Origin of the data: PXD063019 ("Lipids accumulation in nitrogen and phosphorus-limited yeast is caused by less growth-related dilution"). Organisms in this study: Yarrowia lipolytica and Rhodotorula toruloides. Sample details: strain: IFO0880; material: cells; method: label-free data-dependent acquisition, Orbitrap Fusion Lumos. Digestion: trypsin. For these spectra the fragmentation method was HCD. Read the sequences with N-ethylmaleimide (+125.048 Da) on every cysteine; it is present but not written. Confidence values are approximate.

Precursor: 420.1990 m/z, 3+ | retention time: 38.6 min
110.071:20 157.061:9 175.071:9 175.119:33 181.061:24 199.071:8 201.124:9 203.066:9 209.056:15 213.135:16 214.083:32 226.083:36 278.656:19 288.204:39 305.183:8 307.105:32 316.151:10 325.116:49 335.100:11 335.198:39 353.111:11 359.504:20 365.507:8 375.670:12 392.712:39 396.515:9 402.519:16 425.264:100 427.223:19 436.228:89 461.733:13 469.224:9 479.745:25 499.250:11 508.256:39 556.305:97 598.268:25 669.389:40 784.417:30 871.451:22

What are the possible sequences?
ENGSSDLMHLR
ID confidence: 0.99
Alternative assignments: none

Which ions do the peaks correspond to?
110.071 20 Imm-H
157.061 9 int. SS-H2O
175.071 9 int. SS
175.119 33 y1
181.061 24 ?
199.071 8 ?
201.124 9 ?
203.066 9 int. SD
209.056 15 ?
213.135 16 y3^2
214.083 32 ?
226.083 36 b2-H2O
278.656 19 y4^2
288.204 39 y2
305.183 8 ?
307.105 32 ?
316.151 10 int. SDL
325.116 49 ?
335.100 11 ?
335.198 39 y5^2
353.111 11 ?
359.504 20 ?
365.507 8 ?
375.670 12 ?
392.712 39 y6^2
396.515 9 ?
402.519 16 ?
425.264 100 y3
427.223 19 y7-H2O^2
436.228 89 y7^2
461.733 13 ?
469.224 9 ?
479.745 25 y8^2
499.250 11 y9-H2O^2
508.256 39 y9^2
556.305 97 y4
598.268 25 ?
669.389 40 y5
784.417 30 y6
871.451 22 y7

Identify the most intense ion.
What appears at m/z 425.264 is y3, namely the last 3 residues (HLR), charge 1+.

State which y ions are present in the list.
y1, y2, y3, y4, y5, y6, y7, y8 and y9.

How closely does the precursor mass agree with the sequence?
Against the calculated m/z of 420.1997, the error is -1.6 ppm.